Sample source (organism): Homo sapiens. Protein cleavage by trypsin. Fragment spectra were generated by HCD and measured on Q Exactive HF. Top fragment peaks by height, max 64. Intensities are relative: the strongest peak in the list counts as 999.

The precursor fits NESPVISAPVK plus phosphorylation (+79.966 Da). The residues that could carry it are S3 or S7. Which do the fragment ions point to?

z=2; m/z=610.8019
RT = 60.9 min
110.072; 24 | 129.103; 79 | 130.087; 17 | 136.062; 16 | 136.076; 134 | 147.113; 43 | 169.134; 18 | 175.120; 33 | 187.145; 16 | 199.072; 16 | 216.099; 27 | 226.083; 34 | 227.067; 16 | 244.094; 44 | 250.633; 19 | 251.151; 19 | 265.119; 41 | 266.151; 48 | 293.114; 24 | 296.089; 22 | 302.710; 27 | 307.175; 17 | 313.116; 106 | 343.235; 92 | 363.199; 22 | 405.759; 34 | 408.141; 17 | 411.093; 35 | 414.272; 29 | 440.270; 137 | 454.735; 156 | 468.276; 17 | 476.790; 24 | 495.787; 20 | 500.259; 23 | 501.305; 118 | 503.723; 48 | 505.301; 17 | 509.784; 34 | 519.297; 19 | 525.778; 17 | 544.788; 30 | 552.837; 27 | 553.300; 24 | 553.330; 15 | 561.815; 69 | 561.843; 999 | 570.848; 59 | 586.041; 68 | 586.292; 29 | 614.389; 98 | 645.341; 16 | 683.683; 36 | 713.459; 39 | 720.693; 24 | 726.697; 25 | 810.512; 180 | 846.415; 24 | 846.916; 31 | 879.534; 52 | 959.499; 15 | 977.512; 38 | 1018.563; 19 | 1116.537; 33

The site is S3: NES(+79.97)PVISAPVK. y5 at 501.305, y6 at 614.389 and y8 at 810.512: consistent with S3, not with S7.

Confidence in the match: 0.99
Ions assigned: 147.113 = y1, 343.235 = y3, 414.272 = y4, 501.305 = y5, 614.389 = y6, 713.459 = y7, 810.512 = y8, 405.759 = y8++, 977.512 = y9, 244.094 = b2, 411.093 = b3, 129.103 = y1-H2O, 130.087 = y1-NH3, 879.534 = y9-H3PO4, 959.499 = y9-H2O, 440.270 = y9-H3PO4++, 226.083 = b2-H2O, 227.067 = b2-NH3, 313.116 = b3-H3PO4, 216.099 = a2, 561.815 = prec-H3PO4++